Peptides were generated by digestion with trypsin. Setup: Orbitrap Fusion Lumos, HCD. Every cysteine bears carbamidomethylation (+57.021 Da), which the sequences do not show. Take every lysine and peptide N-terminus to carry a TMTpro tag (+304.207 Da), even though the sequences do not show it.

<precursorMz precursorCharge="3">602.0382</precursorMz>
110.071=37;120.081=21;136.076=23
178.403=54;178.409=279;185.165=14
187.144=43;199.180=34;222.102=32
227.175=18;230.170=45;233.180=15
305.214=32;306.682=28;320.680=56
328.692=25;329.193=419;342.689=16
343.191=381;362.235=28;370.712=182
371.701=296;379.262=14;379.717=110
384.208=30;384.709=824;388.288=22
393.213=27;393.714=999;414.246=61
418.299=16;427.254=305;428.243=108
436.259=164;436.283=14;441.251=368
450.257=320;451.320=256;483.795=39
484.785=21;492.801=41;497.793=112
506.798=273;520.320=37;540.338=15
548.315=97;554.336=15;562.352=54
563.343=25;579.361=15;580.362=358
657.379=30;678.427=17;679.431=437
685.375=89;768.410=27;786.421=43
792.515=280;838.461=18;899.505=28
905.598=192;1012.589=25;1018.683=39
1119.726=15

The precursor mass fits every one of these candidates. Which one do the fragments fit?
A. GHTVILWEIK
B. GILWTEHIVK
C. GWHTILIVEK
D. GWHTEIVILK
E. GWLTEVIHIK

GWHTILIVEK (C). Totals of matched b and y ions: 2 for A, 2 for B, 18 for C, 9 for D and 3 for E.

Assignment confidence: very high
Explained peaks:
451.320  y1 +K
580.362  y2 +E
679.431  y3 +V
792.515  y4 +I
905.598  y5 +L
1018.683  y6 +I
1119.726  y7 +T
362.235  b1 +G
548.315  b2 +W
685.375  b3 +H
343.191  b3^2
786.421  b4 +T
393.714  b4^2
899.505  b5 +I
450.257  b5^2
1012.589  b6 +L
506.798  b6^2
563.343  b7^2 +I
562.352  y2-H2O
768.410  b4-H2O
384.709  b4-H2O^2
441.251  b5-H2O^2
497.793  b6-H2O^2
554.336  b7-H2O^2
520.320  a2
657.379  a3
199.180  internal-IL-CO
227.175  internal-IL
110.071  Imm-H
305.214  intact tag